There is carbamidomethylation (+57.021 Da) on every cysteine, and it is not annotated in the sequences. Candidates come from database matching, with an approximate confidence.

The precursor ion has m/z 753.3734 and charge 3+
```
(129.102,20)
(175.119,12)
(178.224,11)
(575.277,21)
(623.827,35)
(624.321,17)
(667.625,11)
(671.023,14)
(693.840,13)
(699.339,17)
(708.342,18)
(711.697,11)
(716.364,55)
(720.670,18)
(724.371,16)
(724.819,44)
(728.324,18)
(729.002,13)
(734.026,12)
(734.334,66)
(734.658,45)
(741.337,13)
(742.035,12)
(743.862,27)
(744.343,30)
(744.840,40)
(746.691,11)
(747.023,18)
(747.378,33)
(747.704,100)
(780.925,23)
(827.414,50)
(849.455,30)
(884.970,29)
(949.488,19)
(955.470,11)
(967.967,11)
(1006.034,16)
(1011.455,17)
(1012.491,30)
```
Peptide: CSLEAHLAKVHGQPASYAYR
Reliability: 99%
Lower-ranked matches: none in contention
PTMs: only the fixed ones
Chemical formula: C99H152N30O29S
Mass error: -3.5 ppm
Intensity explained: 49%
Bond coverage: 11 of 19
Measured neutral mass: 2257.098 Da
Order not shown by the fragments: C1-S2, A8-V10, P14-Y19
Fragment matches: 747.704 (p-NH3+++); 716.364 (b13++); 827.414 (y7+); 623.827 (b11++); 747.378 (p-H2O+++); 849.455 (y15++); 1012.491 (y9+); 884.970 (y16++); 780.925 (y14++); 575.277 (y10++); 949.488 (y17++); 724.371 (y13++); 1006.034 (y18++); 671.023 (y18+++); 175.119 (y1+); 955.470 (y8+)

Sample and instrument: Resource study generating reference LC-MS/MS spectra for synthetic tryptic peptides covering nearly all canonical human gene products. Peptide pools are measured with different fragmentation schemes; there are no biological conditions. Sample details: run type: standard. Fragmentation method: HCD. These are synthetic peptides, not a digest.